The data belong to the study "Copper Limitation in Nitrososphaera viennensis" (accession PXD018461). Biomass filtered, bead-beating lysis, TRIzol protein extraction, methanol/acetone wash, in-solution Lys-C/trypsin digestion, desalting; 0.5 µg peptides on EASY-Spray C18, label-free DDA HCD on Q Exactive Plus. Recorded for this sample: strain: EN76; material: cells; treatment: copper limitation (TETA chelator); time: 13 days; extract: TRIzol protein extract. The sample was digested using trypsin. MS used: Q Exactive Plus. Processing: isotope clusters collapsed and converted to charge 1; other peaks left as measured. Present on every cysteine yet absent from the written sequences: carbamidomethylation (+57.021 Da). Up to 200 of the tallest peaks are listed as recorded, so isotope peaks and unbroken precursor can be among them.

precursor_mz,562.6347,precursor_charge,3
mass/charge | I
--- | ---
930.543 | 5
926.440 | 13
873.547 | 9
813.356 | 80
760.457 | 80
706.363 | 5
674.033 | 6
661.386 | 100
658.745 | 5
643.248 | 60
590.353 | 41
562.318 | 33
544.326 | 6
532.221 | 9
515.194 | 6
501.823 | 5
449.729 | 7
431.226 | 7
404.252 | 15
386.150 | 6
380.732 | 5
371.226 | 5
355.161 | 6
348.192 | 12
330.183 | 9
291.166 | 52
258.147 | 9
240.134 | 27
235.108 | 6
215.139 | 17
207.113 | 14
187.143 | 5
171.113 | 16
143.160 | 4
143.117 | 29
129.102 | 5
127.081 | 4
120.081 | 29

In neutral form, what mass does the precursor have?
Evaluating 3 × (m/z − 1.00728) gives 1684.882 Da.

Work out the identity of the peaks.
  661.386 y7
  813.356 b7
  760.457 y8
  643.248 b5
  291.166 y3
  590.353 y6
  143.117 internal-IG-28
  240.134 internal-VAS-18
  171.113 internal-IG
  404.252 y4
  926.440 b8
  258.147 internal-VAS
  873.547 y9
  515.194 b4
  355.161 internal-PQE
  386.150 b3
  371.226 internal-IVAS
  129.102 y1-18
  380.732 y8^2+

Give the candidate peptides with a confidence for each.
CPQEQIGIVASVLSGK (prob. 0.99)

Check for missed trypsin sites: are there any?
It has none.